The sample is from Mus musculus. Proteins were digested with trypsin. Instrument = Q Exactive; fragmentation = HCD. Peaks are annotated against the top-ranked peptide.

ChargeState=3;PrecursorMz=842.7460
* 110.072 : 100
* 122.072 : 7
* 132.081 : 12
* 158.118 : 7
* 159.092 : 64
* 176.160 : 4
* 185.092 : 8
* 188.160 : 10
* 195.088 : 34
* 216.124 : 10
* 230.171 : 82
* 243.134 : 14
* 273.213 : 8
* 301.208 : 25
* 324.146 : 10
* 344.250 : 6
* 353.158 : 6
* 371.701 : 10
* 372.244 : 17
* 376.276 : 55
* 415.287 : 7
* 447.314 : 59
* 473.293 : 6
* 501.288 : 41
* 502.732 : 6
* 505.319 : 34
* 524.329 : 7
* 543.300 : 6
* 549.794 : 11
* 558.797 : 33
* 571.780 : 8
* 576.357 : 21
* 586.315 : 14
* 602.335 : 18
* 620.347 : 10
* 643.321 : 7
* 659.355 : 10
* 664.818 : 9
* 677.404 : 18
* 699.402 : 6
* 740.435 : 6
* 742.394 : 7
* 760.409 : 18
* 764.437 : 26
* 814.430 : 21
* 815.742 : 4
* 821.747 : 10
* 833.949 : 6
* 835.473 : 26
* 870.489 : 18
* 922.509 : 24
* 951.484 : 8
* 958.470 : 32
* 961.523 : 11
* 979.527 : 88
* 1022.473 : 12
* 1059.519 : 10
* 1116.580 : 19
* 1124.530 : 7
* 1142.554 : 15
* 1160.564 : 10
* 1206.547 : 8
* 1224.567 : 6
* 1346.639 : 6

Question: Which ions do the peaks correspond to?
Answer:
ion	m/z
y1	376.28
y2	447.31
y3	576.36
y4	677.40
y5	764.44
y6	835.47
y7	922.51
y8	979.53
y9	1116.58
y9++	558.80
b1	301.21
b2	372.24
b3	501.29
b4	602.34
b5	659.36
b6	760.41
b8	1022.47
b10	1224.57
y8-H2O	961.52
y9-H2O++	549.79
y10-NH3++	643.32
b6-H2O	742.39
b8-CH4SO	958.47
b9-CH4SO	1059.52
b10-CH4SO	1160.56
b10-H2O	1206.55
b11-CH4SO	1346.64
a1	273.21
a2	344.25
a3	473.29
int. HG	195.09
int. WH	324.15
int. HGSA	353.16
H immonium	110.07
W immonium	159.09
tag ion	230.17

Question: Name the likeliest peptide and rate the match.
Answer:
1. [TMT6plex]-AAETGTM[Oxidation]DTTWHGSASTEAK[TMT6plex]	confident